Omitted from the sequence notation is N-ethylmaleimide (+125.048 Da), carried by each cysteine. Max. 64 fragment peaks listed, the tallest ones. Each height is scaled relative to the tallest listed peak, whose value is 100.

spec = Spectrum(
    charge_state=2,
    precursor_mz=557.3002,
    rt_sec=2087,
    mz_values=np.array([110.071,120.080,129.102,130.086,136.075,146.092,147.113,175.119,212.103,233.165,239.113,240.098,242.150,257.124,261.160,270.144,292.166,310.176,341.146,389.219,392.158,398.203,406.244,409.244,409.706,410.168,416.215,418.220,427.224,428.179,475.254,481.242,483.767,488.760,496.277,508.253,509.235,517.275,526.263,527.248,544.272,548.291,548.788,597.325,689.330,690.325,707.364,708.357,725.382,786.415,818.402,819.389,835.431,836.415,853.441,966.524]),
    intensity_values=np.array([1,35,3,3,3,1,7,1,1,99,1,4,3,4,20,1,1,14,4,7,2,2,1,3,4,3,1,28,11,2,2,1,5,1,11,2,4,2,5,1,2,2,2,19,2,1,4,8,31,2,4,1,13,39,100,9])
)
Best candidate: FIQQTSVYK
Reliability: almost certain
Calculated monoisotopic mass: 1112.5866 Da
Explained intensity: 90%
Backbone bonds with an ion: 8 of 8
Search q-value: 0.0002
Protein match: NADH:ubiquinone oxidoreductase 30kDa subunit domain-containing protein (AAT19DRAFT_11702, A0A2S9ZWC2)
Residues: 86-94
Species: Rhodotorula toruloides
Observed mass: 1112.586 Da
Annotated peaks: 147.113 y1; 310.176 y2; 409.244 y3; 496.277 y4; 597.325 y5; 725.382 y6; 853.441 y7; 427.224 y7++; 966.524 y8; 483.767 y8++; 261.160 b2; 389.219 b3; 517.275 b4; 129.102 y1-H2O; 130.086 y1-NH3; 292.166 y2-H2O; 708.357 y6-NH3; 835.431 y7-H2O; 836.415 y7-NH3; 418.220 y7-H2O++; 475.254 y8-NH3++; 786.415 b7-H2O; 233.165 a2; 548.291 parent-H2O++; 548.788 parent-NH3++; 242.150 internal IQ; 257.124 internal QQ; 416.215 internal QTSV; 120.080 imm F; 136.075 imm Y

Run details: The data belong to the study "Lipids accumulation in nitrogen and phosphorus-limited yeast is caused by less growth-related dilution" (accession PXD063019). The study's record names Yarrowia lipolytica and Rhodotorula toruloides. Experimental condition: strain: IFO0880; material: cells; method: label-free data-dependent acquisition, Orbitrap Fusion Lumos. Proteins were cut into peptides with trypsin. Fragmentation | HCD.